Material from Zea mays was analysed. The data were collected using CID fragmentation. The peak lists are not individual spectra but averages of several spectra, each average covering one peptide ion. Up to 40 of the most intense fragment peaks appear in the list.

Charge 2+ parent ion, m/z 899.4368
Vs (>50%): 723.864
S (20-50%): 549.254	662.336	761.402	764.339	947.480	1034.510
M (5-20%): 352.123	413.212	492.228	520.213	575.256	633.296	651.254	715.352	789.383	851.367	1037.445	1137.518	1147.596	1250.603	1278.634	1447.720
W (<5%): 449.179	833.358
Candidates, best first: {"YGMPAMLSWVLGGNSSK": "almost certain, 99%"}
Modifications: none; Elemental formula: C80H124N20O23S2; Calculated mass: 1796.8590 Da; Cleavages seen: 11 of 16; Order taken from the database: Y1-G2, G13-K17
Labelled peaks: 352.123 b3 | 413.212 internal-PAML | 449.179 b4 | 492.228 y5 | 520.213 b5 | 549.254 y6 | 651.254 b6 | 662.336 y7 | 715.352 y14-NH3++ | 723.864 y14++ | 761.402 y8 | 764.339 b7 | 789.383 y15++ | 833.358 b8-H2O | 851.367 b8 | 947.480 y9 | 1034.510 y10 | 1037.445 b9 | 1147.596 y11 | 1278.634 y12